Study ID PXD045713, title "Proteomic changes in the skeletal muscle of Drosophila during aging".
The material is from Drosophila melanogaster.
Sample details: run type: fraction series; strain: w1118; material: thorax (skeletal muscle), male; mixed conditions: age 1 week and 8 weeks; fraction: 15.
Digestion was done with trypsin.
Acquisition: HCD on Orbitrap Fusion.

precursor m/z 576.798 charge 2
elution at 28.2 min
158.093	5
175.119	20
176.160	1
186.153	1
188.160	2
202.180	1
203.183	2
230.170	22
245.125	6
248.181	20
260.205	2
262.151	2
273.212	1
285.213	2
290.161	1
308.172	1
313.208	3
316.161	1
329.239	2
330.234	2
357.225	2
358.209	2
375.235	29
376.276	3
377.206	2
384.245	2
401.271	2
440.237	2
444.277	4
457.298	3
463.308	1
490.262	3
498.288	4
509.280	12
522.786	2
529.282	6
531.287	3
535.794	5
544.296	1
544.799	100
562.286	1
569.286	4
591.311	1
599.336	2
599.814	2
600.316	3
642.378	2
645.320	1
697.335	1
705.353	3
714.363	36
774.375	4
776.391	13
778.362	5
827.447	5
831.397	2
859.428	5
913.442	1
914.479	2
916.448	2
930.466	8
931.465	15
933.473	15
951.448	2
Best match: [+229.1629]-M[+15.9949]ANTDLSR
Estimated probability: 0.99
PTMs: a TMT 6/10/11-plex tag on the N-terminus and oxidation on M1
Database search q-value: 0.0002
Measured neutral mass: 1151.581 Da
Order not shown by the fragments: none
Annotated peaks: 544.80 (prec-CH4SO²⁺), 714.36 (b5-CH4SO), 375.24 (y3), 230.17 (intact tag), 175.12 (y1), 776.39 (y7), 245.13 (y2-NH3), 158.09 (y1-NH3), 827.45 (b6-CH4SO), 778.36 (b5), 498.29 (b3-CH4SO), 705.35 (y6), 490.26 (y4), 599.34 (b4-CH4SO), 914.48 (b7-CH4SO), 357.23 (y3-H2O), 262.15 (y2), 384.25 (b2-CH4SO), 358.21 (y3-NH3), 377.21 (b1), 645.32 (b4-H2O), 591.31 (y5), 562.29 (b3)